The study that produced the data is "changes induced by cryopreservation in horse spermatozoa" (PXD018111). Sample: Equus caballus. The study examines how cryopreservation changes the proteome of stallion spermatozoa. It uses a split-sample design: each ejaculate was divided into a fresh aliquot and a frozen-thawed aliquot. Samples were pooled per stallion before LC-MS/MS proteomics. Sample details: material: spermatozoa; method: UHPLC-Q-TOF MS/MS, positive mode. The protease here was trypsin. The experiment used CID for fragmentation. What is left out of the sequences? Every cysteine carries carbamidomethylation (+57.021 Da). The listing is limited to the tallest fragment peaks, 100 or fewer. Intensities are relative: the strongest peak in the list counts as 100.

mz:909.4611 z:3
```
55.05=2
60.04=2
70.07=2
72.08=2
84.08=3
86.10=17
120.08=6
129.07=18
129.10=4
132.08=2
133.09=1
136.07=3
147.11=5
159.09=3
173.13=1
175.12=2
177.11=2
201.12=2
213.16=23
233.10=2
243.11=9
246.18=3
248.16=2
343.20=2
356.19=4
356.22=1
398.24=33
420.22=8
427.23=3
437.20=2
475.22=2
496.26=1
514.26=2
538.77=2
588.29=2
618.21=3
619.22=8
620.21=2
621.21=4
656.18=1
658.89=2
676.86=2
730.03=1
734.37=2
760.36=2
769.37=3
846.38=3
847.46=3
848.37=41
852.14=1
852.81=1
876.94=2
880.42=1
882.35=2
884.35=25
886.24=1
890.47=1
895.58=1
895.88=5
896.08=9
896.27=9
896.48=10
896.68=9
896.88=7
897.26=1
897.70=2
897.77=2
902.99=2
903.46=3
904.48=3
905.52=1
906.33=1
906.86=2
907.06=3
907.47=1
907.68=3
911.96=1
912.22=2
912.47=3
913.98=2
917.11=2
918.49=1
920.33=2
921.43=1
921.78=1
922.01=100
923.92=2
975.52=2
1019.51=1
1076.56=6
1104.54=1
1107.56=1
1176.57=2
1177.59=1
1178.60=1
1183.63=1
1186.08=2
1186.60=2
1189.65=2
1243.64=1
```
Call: NQIASPSKDYAFNTLTQLEMDLVK, firm, 99%
Mods: none
Chemical formula: C120H192N30O40S
Calculated monoisotopic mass: 2725.3633 Da
Explained intensity: 18%
Bond coverage: 13 of 23
Organism: Equus caballus
Ions assigned:
60.04	immonium S
70.07	immonium P
72.08	immonium V
84.08	immonium K-17
86.10	immonium L/I
120.08	immonium F
129.10	y1-18
136.07	immonium Y
147.11	y1
243.11	b2
246.18	y2
356.19	b3
427.23	b4
496.26	b5-18
514.26	b5
588.29	b11^2
734.37	y6
760.36	b14-18^2
769.37	b14^2
847.46	y7
903.46	precursor-18^3
975.52	y8
1076.56	y9
1104.54	b10
1177.59	y21-17^2
1186.08	y21^2
1189.65	y10